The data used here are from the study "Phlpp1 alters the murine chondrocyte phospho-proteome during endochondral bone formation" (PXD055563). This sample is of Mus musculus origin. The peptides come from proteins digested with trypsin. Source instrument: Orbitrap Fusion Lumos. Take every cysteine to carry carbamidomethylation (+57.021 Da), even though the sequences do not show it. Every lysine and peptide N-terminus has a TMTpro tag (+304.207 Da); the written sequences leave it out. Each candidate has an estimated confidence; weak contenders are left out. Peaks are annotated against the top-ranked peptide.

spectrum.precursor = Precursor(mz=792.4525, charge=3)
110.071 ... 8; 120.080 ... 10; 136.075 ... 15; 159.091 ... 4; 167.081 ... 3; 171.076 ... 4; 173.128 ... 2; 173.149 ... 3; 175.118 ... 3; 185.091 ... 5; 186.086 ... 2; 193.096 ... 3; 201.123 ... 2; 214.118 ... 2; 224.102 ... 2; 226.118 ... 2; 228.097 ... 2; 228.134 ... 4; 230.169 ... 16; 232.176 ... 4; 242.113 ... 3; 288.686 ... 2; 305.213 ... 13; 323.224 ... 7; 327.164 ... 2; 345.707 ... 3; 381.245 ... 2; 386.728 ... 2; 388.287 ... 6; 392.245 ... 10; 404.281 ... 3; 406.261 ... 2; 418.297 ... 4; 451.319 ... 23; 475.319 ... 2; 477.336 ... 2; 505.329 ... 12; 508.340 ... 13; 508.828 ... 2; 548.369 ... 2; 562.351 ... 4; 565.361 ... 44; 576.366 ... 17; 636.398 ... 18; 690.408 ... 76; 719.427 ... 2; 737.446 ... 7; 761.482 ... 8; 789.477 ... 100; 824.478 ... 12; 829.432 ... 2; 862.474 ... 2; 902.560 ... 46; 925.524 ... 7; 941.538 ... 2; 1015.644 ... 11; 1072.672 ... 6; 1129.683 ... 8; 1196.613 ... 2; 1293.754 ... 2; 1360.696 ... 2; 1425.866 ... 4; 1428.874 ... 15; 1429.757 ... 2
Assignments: 451.319 [y(1)]; 508.340 [y(2)]; 565.361 [y(3)]; 636.398 [y(4)]; 737.446 [y(5)]; 824.478 [y(6)]; 925.524 [y(7)]; 1360.696 [y(12)]; 392.245 [b(1)]; 505.329 [b(2)]; 576.366 [b(3)]; 690.408 [b(4)]; 789.477 [b(5)]; 902.560 [b(6)]; 1015.644 [b(7)]; 1072.672 [b(8)]; 1129.683 [b(9)]; 477.336 [a(2)]; 548.369 [a(3)]; 761.482 [a(5)]; 186.086 [int AN]; 214.118 [int NV]; 228.134 [int LGG]; 136.075 [imm(Y)]; 305.213 [whole tag]
Candidate: SLANVILGGYGTTSTAGGK, 99%
Precursor mass error: +0.1 ppm; Explained intensity: 76%; Backbone bonds with an ion: 16 of 18; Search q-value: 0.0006; Source protein: NAD(P) transhydrogenase, mitochondrial (Nnt, Q61941); Species: Mus musculus; Neutral mass: 2374.336 Da